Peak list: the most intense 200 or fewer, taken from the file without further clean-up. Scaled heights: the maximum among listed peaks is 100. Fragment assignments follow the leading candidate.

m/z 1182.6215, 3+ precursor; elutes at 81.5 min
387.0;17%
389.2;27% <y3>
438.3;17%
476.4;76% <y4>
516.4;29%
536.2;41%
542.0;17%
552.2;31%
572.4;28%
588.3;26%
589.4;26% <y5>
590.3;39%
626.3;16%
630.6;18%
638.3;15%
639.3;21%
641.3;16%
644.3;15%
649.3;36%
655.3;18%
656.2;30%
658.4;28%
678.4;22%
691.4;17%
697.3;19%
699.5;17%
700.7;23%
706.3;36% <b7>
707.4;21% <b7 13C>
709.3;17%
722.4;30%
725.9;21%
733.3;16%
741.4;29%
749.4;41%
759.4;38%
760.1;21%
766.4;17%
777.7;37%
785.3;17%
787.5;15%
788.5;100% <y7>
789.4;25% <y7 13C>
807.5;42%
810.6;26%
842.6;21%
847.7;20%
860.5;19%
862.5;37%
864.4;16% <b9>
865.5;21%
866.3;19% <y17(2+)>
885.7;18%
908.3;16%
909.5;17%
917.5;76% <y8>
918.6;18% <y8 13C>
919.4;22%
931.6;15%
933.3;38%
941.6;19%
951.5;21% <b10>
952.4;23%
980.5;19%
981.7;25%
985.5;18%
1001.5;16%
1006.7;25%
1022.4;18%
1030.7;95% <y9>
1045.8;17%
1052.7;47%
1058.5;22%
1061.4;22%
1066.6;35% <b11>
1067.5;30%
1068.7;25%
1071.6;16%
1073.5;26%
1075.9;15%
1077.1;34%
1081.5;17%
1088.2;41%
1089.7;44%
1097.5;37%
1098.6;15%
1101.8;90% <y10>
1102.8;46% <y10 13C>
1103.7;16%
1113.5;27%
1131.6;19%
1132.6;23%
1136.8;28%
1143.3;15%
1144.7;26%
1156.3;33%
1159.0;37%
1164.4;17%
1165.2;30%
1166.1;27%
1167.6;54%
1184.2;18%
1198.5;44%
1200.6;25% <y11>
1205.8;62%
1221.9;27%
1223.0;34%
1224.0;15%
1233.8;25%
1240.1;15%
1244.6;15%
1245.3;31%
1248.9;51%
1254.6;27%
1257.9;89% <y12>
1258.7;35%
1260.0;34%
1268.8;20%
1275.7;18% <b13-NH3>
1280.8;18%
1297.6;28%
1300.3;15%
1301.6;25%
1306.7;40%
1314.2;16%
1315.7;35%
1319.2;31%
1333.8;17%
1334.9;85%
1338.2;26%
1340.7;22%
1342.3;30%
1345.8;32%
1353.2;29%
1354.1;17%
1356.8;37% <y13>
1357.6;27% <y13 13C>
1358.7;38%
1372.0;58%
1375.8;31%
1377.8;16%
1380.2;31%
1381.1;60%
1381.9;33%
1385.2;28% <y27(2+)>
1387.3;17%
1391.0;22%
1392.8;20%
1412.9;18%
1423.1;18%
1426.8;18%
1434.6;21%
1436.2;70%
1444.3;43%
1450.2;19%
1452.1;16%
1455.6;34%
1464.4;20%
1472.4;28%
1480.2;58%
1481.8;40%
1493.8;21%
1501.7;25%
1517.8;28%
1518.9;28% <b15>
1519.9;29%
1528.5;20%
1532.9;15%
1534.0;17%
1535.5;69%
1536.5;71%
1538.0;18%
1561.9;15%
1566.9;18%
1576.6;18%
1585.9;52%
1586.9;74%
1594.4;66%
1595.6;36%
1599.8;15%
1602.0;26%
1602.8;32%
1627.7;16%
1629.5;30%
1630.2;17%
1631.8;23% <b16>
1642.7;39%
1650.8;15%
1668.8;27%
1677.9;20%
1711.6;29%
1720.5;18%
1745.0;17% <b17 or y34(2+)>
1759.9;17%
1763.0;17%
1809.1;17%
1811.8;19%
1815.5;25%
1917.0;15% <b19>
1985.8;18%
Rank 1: GGYVLSEASSDPQ[Deamidated]LILIATGSEVGVALEAQLSLEK 0.55; GGYVLSEASSDPQLILIATGSEVGVALEAQLSLEK with an M+1 precursor 0.10
The extra dalton could be deamidation or an isotope peak.
Neutral mass: 3544.843 Da

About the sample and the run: The sample was obtained from Cutibacterium granulosum DSM 20700. For digestion, trypsin was used. The instrument in this experiment was Orbitrap Fusion Lumos; ions were fragmented by CID. Fragment masses are of low resolution, good to about 0.5 m/z.